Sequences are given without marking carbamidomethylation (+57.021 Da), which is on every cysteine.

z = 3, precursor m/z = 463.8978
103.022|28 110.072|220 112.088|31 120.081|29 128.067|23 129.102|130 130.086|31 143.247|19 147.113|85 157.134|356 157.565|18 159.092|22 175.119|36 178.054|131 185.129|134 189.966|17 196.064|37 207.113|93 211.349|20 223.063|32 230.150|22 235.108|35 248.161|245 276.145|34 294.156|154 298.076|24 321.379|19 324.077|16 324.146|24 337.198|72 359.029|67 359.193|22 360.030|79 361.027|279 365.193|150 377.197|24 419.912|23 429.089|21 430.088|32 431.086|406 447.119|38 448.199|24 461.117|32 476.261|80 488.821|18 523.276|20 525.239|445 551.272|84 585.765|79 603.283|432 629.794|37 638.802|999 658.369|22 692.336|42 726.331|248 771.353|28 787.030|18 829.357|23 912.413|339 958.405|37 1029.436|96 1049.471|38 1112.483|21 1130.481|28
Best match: IAGVHWGYEETK
Match probability: 99%
PTMs: none
Bond coverage: 7 of 11
Source protein: Zinc finger and SCAN domain-containing protein 20 (ZSCAN20, P17040)
Location: 481-492
Species: Homo sapiens
Measured neutral mass: 1388.672 Da
Fragment ions: y1 = 147.113, y2 = 248.161, y6 = 726.331, y7 = 912.413, y8 = 1049.471, y8++ = 525.239, y10++ = 603.283, y11++ = 638.802, b2 = 185.129, y1-H2O = 129.102, y1-NH3 = 130.086, y2-H2O = 230.150, y3-H2O = 359.193, y7-NH3++ = 448.199, y11-H2O++ = 629.794, a2 = 157.134, int. GVH = 294.156, int. HW = 324.146, int. AGVH = 365.193, Imm-H = 110.072, Imm-W = 159.092

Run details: Organism(s): Homo sapiens. The sample: strain: U2OS; material: cells; method: Q Exactive HF; fraction: F2. The proteins had been digested by trypsin. These are HCD spectra.